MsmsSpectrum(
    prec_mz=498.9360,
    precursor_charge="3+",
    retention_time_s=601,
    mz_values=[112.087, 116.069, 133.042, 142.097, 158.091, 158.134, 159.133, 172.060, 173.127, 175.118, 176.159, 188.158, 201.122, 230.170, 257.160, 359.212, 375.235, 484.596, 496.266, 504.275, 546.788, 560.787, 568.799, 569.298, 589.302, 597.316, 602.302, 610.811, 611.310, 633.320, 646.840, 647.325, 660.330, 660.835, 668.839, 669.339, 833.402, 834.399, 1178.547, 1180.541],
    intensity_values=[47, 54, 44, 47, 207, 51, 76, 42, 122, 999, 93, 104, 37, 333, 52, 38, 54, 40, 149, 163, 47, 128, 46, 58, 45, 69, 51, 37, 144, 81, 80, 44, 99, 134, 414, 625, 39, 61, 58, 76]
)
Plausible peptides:
1. [+229.1629]-EC[+57.0215]K[+229.1629]DETVR | 99%
Modifications: a TMT 6/10/11-plex tag on the N-terminus, carbamidomethylation on C2 and a TMT 6/10/11-plex tag on K3
Elemental formula: C56[13C]8H109N15[15N]2O21S
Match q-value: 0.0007
Observed mass: 1493.786 Da
Peak assignments:
* 112.09 = immonium R-NH3
* 133.04 = immonium C(cam)
* 158.09 = y1-NH3
* 173.13 = int TV-CO
* 175.12 = y1
* 201.12 = int TV
* 230.17 = tag ion
* 257.16 = y2-NH3
* 359.21 = b1
* 375.24 = y3
* 496.27 = b4 2+
* 504.28 = y4
* 560.79 = b5 2+
* 568.80 = y7 2+
* 569.30 = y7 2+ isotope
* 602.30 = b6-H2O 2+
* 611.31 = b6 2+
* 633.32 = int C[+57.0215]K[+229.1629]D

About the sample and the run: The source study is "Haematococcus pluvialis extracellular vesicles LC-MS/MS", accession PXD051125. Experimental condition: organism: Haematococcus pluvialis; material: extracellular vesicles from culture medium; treatment: high light (350 µmol/m2/s) and sodium acetate (45 mM) stress; extract: exosome protein extraction kit, tryptic peptides; method: TMT labelling, HPLC fractionation, LC-MS/MS. Protease for the digest: trypsin.